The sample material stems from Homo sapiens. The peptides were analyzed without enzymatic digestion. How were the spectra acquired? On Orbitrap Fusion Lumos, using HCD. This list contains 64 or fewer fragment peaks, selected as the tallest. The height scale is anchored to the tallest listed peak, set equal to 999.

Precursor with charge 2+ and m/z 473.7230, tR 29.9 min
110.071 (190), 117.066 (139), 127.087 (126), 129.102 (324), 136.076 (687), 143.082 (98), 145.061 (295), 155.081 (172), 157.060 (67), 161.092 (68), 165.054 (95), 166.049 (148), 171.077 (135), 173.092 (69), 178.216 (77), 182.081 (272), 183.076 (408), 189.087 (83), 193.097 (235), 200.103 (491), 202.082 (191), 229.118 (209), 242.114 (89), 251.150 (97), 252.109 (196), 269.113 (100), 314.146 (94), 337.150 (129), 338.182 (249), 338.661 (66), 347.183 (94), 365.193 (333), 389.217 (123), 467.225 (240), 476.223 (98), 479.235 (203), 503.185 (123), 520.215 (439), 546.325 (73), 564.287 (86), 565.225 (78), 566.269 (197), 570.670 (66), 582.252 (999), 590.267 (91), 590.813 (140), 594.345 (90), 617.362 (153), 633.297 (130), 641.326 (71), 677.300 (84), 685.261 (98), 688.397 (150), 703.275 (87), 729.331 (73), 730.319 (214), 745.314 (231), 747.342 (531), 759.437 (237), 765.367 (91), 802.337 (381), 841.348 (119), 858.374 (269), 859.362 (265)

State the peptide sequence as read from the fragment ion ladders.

The neutral mass calculated from the precursor m/z 473.7230 and charge 2+ is 945.431 Da.

Here is the y series, read from the C-terminus and starting from water plus a proton (19.018):
y1 182.081: +163.063 = Y
y2 269.113: +87.032 = S
y4 520.215: +251.102 = perhaps H + N (order unknown)
y5 633.297: +113.082 = L/I
y6 747.342: +114.045 = N
Delta mass, final y ion to intact peptide (MH+): 199.10 = perhaps A + Q (order unknown)

Starting from a proton (1.007), the b series reads from the N-terminus:
b2 200.103: +199.096 = perhaps A + Q (order unknown)
b3 314.146: +114.043 = N
b5 564.287: +250.141 = perhaps H + L/I (order unknown)
b7 765.367: +201.080 = perhaps N + S (order unknown)
Delta mass, final b ion to full peptide (MH+ minus water): 163.06 = Y

Joining the ladders at b 564.287 and y 520.215: 137.06 = H
Joining the ladders at b 564.287 and y 269.113: 114.05 = N

The steps fix [199.096 Da]NLHNSY, where a mass stands for residues that they leave open. Each L may be isoleucine.

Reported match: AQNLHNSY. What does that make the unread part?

AQ weighs 199.096, for the gap of 199.096.
Whole peptide: calculated 945.430 Da, measured 945.431.

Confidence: high, 99%
Fragment annotation: 136.076: immonium Y | 747.342: y(6) | 200.103: b(2) | 520.215: y(4) | 183.076: b(2)-NH3 | 365.193: internal-NLH | 182.081: y(1) | 858.374: y(7)-NH3 | 730.319: y(6)-NH3 | 479.235: internal-NLHN | 110.071: immonium H | 633.297: y(5) | 503.185: y(4)-NH3 | 269.113: y(2) | 314.146: b(3) | 765.367: b(7) | 564.287: b(5) | 729.331: y(6)-H2O